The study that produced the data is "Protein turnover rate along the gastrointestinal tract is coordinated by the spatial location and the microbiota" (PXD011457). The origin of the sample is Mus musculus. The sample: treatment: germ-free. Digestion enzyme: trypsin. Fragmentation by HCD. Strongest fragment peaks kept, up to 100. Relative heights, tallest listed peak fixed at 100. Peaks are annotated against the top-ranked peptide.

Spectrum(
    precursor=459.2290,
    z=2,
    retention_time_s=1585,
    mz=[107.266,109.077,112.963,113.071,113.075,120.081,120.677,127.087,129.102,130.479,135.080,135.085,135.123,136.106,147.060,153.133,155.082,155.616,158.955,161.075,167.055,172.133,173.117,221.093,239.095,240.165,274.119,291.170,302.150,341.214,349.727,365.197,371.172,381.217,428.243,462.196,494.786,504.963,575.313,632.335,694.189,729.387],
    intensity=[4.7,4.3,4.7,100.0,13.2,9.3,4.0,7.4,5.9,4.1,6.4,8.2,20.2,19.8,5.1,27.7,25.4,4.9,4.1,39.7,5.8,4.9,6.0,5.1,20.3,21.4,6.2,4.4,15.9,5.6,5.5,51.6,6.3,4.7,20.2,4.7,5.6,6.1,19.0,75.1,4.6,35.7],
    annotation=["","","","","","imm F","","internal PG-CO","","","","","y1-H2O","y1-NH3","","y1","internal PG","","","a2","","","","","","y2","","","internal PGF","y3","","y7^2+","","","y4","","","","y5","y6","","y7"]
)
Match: GMPGFSTSK[Label:13C(6)]
Certainty: 99%
Molecular formula: C33[13C]6H62N10O13S
Intensity explained: 60%
Cleavages seen: 7 of 8
Species: Mus musculus
Order taken from the database: G1-M2